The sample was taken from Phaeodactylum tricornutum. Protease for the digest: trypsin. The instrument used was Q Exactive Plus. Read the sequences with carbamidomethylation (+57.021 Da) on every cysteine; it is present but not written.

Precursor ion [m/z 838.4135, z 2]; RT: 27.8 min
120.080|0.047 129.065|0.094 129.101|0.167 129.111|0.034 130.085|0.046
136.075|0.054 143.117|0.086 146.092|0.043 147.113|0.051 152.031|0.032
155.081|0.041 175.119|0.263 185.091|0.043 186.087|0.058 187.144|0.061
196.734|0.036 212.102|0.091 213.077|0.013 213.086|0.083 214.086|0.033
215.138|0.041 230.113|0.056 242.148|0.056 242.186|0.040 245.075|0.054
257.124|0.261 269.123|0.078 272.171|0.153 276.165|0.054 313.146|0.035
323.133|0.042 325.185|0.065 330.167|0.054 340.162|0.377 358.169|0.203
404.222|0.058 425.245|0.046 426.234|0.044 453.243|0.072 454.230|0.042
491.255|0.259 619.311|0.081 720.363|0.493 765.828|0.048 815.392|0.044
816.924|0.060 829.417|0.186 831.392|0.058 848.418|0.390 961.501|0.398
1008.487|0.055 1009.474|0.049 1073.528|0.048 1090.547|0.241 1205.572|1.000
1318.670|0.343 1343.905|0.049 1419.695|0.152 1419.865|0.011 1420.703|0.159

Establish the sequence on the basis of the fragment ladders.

Precursor at m/z 838.4135 and 2+, hence neutral mass 1674.812 Da.

Start at 19.018 (water plus a proton) and follow the y series from the C-terminus:
y1 175.119: +156.101 = R
y2 276.165: +101.046 = T
y3 404.222: +128.057 = Q
y4 491.255: +87.033 = S
y5 619.311: +128.056 = Q
y6 720.363: +101.052 = T
y7 848.418: +128.055 = Q
y8 961.501: +113.083 = L/I
y9 1090.547: +129.046 = E
y10 1205.572: +115.025 = D
y11 1318.670: +113.098 = L/I
Final y -> MH+: 357.15 = an unassigned stretch

With a proton (1.007) as the starting point, the b ladder from the N-terminus reads:
b(n) 129.065: +128.058 = a mass that would fit Q, or A + G
b(n) 257.124: +128.059 = Q
b(n) 358.169: +101.045 = T

These singly charged ions give only part of the sequence: [128.058 Da]QTLDELQTQSQTR. Each L may be isoleucine.

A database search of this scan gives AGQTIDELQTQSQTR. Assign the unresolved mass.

128.058 = AG (calculated 128.059)
Peptide mass: 1674.817 Da (calculated).

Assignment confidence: 99%
Explained peaks: 129.065 = b2 | 129.111 = immonium R | 175.119 = y1 | 186.087 = int(GQ) | 187.144 = int(TI-CO) | 212.102 = int(QT-H2O) | 215.138 = int(TI) | 230.113 = int(QT) | 242.148 = int(LQ) | 245.075 = int(DE) | 257.124 = b3 | 276.165 = y2 | 330.167 = int(TID) | 340.162 = b4-H2O | 358.169 = b4 | 404.222 = y3 | 453.243 = b5-H2O | 454.230 = b5-NH3 | 491.255 = y4 | 619.311 = y5 | 720.363 = y6 | 829.417 = precursor-H2O^2 | 831.392 = y7-NH3 | 848.418 = y7 | 961.501 = y8 | 1073.528 = y9-NH3 | 1090.547 = y9 | 1205.572 = y10 | 1318.670 = y11 | 1419.695 = y12 | 1420.703 = y12 iso1